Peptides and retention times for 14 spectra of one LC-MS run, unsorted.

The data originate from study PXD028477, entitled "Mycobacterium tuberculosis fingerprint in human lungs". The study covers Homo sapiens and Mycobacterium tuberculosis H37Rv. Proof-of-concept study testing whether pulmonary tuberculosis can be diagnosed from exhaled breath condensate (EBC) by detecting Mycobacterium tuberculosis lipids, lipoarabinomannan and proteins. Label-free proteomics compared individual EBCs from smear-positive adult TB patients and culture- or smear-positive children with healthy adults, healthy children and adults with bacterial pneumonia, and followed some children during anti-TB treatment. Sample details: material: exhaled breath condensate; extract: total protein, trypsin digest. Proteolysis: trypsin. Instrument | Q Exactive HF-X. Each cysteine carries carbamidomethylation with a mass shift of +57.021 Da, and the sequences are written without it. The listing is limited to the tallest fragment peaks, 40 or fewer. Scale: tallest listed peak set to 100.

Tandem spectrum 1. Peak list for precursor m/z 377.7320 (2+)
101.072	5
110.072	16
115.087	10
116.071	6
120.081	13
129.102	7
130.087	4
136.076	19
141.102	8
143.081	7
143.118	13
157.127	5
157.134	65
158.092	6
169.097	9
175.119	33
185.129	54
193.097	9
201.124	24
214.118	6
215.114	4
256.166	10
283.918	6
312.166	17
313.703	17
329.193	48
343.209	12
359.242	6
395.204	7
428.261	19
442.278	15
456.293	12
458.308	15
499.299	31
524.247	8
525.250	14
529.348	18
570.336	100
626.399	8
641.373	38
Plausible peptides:
* LAAAVPGR	very strong, 99%
Assigned peaks: y1 +R at 175.119, y3 +PG at 329.193, y4 +V at 428.261, y5 +A at 499.299, y6 +A at 570.336, y7 +A at 641.373, b2 +LA at 185.129, b3 +A at 256.166, y1-NH3 at 158.092, y2-NH3 at 215.114, y3-NH3 at 312.166, a2 at 157.134, int AA-CO at 115.087, int AA at 143.081, int AAA at 214.118
RT (min): 19.2

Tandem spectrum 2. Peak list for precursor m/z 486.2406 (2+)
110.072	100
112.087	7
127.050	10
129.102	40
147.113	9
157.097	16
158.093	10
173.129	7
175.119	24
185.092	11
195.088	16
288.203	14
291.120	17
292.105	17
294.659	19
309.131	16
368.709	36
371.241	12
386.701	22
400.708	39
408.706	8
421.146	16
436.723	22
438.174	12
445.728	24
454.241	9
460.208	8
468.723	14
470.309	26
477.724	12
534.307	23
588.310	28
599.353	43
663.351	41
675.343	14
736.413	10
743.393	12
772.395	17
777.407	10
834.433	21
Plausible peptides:
* GNHEVM(ox)IR	very strong, 99%
Assigned peaks: y1 +R at 175.119, y2 +I at 288.203, y4 +VM(ox) at 534.307, y5 +E at 663.351, y6++ +H at 400.708, b3 +GNH at 309.131, b4 +E at 438.174, y1-NH3 at 158.093, y3-CH4SO at 371.241, y4-CH4SO at 470.309, y5-CH4SO at 599.353, y6-CH4SO at 736.413, y6-CH4SO++ at 368.709, b3-H2O at 291.120, b3-NH3 at 292.105, b4-NH3 at 421.146, precursor-CH4SO++ at 454.241, precursor-NH3++ at 477.724, immonium H at 110.072, immonium R-NH3 at 112.087
RT (min): 14.5

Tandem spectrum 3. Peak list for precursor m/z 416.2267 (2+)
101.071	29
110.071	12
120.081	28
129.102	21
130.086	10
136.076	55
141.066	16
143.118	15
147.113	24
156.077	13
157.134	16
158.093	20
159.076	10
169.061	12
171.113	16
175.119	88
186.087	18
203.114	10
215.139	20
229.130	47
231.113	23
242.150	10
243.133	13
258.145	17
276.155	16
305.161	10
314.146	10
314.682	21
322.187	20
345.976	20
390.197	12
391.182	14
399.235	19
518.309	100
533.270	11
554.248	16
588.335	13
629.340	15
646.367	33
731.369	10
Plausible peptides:
* ANQPVFR	strong, 95%
Assigned peaks: y1 +R at 175.119, y2 +F at 322.187, y4 +PV at 518.309, y5 +Q at 646.367, b2 +AN at 186.087, b3 +Q at 314.146, y2-NH3 at 305.161, y5-NH3 at 629.340, b2-NH3 at 169.061, a2 at 158.093, immonium Q at 101.071, immonium F at 120.081
RT (min): 19.0

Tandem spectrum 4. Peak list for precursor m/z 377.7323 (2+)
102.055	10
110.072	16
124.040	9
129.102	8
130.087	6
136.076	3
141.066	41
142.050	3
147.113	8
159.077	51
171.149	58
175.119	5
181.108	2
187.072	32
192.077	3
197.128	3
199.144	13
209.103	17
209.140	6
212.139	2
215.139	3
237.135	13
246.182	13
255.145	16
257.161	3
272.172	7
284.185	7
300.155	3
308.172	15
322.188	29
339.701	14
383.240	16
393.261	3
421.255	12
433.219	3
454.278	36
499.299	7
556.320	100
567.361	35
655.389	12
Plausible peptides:
* VVGGAVPR	very strong, 99%
Assigned peaks: y1 +R at 175.119, y2 +P at 272.172, y5 +GAV at 499.299, y6 +G at 556.320, y7 +V at 655.389, b2 +VV at 199.144, y2-NH3 at 255.145, a2 at 171.149
RT (min): 17.0

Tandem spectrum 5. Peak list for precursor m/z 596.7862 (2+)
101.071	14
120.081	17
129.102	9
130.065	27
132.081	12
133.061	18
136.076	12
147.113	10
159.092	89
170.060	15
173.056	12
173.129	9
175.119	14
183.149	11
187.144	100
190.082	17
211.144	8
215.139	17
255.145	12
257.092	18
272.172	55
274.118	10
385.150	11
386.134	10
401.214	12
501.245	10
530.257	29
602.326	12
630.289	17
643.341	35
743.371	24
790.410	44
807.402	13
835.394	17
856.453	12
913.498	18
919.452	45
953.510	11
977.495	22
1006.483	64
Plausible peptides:
* WSEFLEEPR	very strong, 99%
Assigned peaks: y1 +R at 175.119, y2 +P at 272.172, y3 +E at 401.214, y4 +E at 530.257, y5 +L at 643.341, y6 +F at 790.410, y7 +E at 919.452, y8 +S at 1006.483, b2 +WS at 274.118, y2-NH3 at 255.145, b3-H2O at 385.150, immonium F at 120.081, immonium W at 159.092
RT (min): 44.7

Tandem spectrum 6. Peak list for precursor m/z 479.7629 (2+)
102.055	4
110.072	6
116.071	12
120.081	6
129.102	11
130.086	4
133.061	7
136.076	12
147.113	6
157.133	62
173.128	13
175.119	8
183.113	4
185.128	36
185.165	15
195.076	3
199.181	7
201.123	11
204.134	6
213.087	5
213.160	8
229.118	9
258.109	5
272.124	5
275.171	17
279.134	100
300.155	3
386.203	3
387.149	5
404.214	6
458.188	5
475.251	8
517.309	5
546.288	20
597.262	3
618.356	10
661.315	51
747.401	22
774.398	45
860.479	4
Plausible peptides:
* ALIDAAEAGK	very strong, 99%
Assigned peaks: y1 +K at 147.113, y2 +G at 204.134, y3 +A at 275.171, y4 +E at 404.214, y5 +A at 475.251, y6 +A at 546.288, y7 +D at 661.315, y8 +I at 774.398, b2 +AL at 185.128, y1-H2O at 129.102, y1-NH3 at 130.086, y4-H2O at 386.203, a2 at 157.133, int ID-CO at 201.123, int ID at 229.118, int DAA at 258.109, int AAE at 272.124, int IDA at 300.155, int DAAE at 387.149, immonium E at 102.055
Likely interfering peptide: VLETAASLR (2+), giving y1 at 175.119, b2 at 213.160, y5 at 517.309, y6 at 618.356, y7 at 747.401, y8 at 860.479
RT (min): 25.4

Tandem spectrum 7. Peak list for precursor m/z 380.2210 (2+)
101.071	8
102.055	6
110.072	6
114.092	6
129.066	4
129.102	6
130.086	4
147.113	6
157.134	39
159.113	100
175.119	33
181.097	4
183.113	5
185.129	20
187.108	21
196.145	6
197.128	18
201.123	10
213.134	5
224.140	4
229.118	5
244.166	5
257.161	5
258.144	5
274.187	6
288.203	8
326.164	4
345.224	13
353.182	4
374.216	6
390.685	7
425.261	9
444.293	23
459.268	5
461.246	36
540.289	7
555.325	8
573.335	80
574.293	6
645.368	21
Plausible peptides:
* SVEVAVR	very strong, 99%
Assigned peaks: y1 +R at 175.119, y2 +V at 274.187, y3 +A at 345.224, y4 +V at 444.293, y5 +E at 573.335, b2 +SV at 187.108, y2-NH3 at 257.161, y5-H2O at 555.325, a2 at 159.113, int VE-CO at 201.123, int VE at 229.118, immonium E at 102.055
RT (min): 18.7

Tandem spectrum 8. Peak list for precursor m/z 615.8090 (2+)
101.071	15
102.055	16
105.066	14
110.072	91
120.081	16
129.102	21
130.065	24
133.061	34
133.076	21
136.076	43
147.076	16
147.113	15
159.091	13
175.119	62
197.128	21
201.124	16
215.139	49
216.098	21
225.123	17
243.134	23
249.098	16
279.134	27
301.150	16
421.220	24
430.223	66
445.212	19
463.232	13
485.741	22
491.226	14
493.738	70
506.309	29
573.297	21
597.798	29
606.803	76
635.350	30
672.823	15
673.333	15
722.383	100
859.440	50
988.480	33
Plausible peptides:
* ELEHSEAFIR	very strong, 99%
Assigned peaks: y1 +R at 175.119, y4 +AFI at 506.309, y5 +E at 635.350, y6 +S at 722.383, y7 +H at 859.440, y7++ at 430.223, y8 +E at 988.480, b2 +EL at 243.134, y7-H2O++ at 421.220, y8-H2O++ at 485.741, b2-H2O at 225.123, b4-H2O at 491.226, a1 at 102.055, a2 at 215.139, precursor-H2O++ at 606.803, immonium H at 110.072, immonium F at 120.081
RT (min): 24.3

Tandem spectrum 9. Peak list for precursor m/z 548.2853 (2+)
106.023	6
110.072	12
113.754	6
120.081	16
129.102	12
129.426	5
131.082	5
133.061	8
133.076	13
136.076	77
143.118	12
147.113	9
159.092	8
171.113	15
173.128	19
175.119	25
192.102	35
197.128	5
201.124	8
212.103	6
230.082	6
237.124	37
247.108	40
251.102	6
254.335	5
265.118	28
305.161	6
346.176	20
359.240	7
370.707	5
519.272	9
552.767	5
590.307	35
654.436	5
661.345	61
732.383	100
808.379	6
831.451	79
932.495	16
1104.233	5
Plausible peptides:
* YTVAAACALR	very strong, 99%
Assigned peaks: y1 +R at 175.119, y3 +AL at 359.240, y4 +C at 519.272, y5 +A at 590.307, y6 +A at 661.345, y7 +A at 732.383, y8 +V at 831.451, y9 +T at 932.495, b2 +YT at 265.118, b2-H2O at 247.108, b3-H2O at 346.176, a2 at 237.124, int VA-CO at 143.118, int VA at 171.113, int TV-CO at 173.128, int TV at 201.124, immonium Y at 136.076
RT (min): 30.2

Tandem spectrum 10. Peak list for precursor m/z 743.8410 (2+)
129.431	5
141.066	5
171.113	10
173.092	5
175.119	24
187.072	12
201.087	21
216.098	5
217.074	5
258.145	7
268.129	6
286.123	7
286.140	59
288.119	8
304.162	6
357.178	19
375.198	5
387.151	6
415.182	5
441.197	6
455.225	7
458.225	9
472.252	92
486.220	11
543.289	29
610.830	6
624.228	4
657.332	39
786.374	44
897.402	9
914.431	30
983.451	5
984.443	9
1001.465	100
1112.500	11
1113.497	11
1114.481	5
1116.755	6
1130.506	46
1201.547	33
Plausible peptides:
* ADVAESQENAPAER	very strong, 99%
Assigned peaks: y1 +R at 175.119, y2 +E at 304.162, y3 +A at 375.198, y4 +P at 472.252, y5 +A at 543.289, y6 +N at 657.332, y7 +E at 786.374, y8 +Q at 914.431, y9 +S at 1001.465, y10 +E at 1130.506, y11 +A at 1201.547, b2 +AD at 187.072, b3 +V at 286.140, b4 +A at 357.178, b5 +E at 486.220, y4-NH3 at 455.225, y8-NH3 at 897.402, y9-H2O at 983.451, y9-NH3 at 984.443, b3-H2O at 268.129, a3 at 258.145, a5 at 458.225, int VA at 171.113, int AE-CO at 173.092, int AE at 201.087, int SQ at 216.098, int AES at 288.119, int DVAE at 415.182
RT (min): 14.9

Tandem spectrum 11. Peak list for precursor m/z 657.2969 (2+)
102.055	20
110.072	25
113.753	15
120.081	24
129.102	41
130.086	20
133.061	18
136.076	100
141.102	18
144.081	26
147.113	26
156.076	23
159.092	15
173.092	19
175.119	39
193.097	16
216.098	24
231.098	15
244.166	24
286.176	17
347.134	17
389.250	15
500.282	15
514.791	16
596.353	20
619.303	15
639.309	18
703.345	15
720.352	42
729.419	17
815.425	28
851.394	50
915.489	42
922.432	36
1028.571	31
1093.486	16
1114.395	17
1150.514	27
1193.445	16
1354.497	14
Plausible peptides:
* YGGNAMTDDTLR	strong, 90%
Assigned peaks: y1 +R at 175.119, y3 +TL at 389.250, y5 +DD at 619.303, y6 +T at 720.352, y7 +M at 851.394, y8 +A at 922.432, y10 +GN at 1093.486, y11 +G at 1150.514, a2 at 193.097, immonium Y at 136.076
RT (min): 26.3

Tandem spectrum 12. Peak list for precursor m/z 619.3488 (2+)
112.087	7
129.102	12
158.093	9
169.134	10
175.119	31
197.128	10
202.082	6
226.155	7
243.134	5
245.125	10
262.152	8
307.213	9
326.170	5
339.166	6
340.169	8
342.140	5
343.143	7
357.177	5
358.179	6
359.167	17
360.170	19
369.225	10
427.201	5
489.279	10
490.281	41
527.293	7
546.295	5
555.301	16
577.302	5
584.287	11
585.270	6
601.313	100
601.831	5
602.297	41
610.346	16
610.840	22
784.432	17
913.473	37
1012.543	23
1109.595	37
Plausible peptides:
* KPVEGSLGTPPR	very strong, 99%
Assigned peaks: y1 +R at 175.119, y3 +PP at 369.225, y5 +GT at 527.293, y8 +GSL at 784.432, y9 +E at 913.473, y10 +V at 1012.543, y11 +P at 1109.595, y11++ at 555.301, b2 +KP at 226.155, y1-NH3 at 158.093, y11-H2O++ at 546.295, b3-H2O at 307.213, precursor-H2O++ at 610.346, precursor-NH3++ at 610.840, int PVE at 326.170, immonium R-NH3 at 112.087
RT (min): 17.8

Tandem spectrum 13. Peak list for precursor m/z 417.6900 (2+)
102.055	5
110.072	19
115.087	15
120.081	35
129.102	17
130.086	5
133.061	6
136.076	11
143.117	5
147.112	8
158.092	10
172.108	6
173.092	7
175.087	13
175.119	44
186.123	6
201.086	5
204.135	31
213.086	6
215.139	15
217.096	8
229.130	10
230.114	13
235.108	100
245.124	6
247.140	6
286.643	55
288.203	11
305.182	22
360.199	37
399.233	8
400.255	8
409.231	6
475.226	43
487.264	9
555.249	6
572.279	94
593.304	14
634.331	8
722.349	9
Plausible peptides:
* DFPDNAR	strong, 95%
Assigned peaks: y1 +R at 175.119, y3 +NA at 360.199, y4 +D at 475.226, y5 +P at 572.279, y5++ at 286.643, y1-NH3 at 158.092, y2-NH3 at 229.130, y5-NH3 at 555.249, a2 at 235.108, int PD at 213.086, immonium F at 120.081
RT (min): 18.1

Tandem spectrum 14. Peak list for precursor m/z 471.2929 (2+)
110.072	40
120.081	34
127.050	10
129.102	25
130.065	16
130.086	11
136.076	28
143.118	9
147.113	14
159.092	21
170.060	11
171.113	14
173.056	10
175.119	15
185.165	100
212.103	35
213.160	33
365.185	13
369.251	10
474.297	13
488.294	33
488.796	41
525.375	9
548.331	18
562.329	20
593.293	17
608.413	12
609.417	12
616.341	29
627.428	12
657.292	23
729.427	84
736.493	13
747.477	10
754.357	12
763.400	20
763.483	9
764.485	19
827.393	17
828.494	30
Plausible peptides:
* IVINNQLK	very strong, 98%
Assigned peaks: y1 +K at 147.113, y5 at 616.341, y6 +I at 729.427, y7 +V at 828.494, b2 +IV at 213.160, y1-H2O at 129.102, y1-NH3 at 130.086, a2 at 185.165
RT (min): 25.1